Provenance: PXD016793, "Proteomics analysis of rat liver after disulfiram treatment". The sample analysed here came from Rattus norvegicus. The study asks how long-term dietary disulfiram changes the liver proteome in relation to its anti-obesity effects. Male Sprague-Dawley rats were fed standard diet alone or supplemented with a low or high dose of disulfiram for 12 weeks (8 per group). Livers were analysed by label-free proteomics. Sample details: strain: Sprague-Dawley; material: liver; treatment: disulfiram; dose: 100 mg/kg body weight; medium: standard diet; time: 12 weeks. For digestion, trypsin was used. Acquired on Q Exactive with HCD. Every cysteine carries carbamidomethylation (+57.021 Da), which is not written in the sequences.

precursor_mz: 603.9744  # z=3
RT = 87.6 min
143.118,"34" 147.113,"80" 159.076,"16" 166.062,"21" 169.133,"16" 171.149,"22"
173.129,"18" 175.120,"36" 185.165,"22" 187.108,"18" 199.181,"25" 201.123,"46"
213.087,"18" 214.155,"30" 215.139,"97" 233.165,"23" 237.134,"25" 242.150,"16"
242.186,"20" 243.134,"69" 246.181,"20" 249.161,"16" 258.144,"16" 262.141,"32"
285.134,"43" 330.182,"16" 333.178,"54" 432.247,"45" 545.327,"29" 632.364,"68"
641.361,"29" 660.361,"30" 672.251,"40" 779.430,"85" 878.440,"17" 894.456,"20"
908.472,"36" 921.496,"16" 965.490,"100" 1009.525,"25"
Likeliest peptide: IKENGVCTEFSLVADK
P(correct): 99%
Alternatives: n/a
Mods: only the fixed ones; Precursor error: +1.9 ppm; Cleavages seen: 11 of 15; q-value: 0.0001; Protein's organism: Rattus norvegicus
Assigned peaks:
mz,ion
147.113,y1
242.186,b2
262.141,y2
333.178,y3
432.247,y4
545.327,y5
632.364,y6
641.361,b6
779.430,y7
908.472,y8
1009.525,y9